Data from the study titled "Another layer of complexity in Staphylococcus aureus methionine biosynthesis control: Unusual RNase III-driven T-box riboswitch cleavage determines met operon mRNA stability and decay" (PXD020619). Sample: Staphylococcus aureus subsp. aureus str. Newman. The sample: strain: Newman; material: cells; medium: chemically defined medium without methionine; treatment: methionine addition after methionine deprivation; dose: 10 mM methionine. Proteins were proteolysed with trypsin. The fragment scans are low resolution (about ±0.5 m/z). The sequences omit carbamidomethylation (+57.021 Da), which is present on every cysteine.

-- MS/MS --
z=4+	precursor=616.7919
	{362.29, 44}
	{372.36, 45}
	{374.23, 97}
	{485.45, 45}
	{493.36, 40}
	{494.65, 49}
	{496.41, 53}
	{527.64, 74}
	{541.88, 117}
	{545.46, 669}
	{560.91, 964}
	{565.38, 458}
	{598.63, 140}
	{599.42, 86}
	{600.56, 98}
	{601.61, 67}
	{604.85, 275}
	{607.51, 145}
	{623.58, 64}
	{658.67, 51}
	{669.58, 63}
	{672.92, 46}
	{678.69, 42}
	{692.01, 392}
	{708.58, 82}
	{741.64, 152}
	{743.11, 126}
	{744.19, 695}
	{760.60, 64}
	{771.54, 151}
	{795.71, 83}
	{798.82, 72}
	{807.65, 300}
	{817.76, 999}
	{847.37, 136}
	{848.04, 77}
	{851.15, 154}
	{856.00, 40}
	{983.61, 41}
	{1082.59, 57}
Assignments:
560.91: y9++
692.01: y11++
494.65: y12+++
798.82: y13++
847.37: y14++
565.38: y14+++
374.23: b3+
771.54: b6+
983.61: b8+
1082.59: b9+
541.88: b9++
623.58: b10++
672.92: b11++
493.36: b4-H2O+
741.64: y12++ or y18+++
Plausible peptides:
* IEMHFLPDVYVPCEVCDGKR: 90%
PTMs: only the fixed ones
Chemical formula: C108H166N28O32S3
Calculated mass: 2463.1385 Da
Intensity explained: 39%
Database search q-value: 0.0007
Source protein: UvrABC system protein A (uvrA, P63382)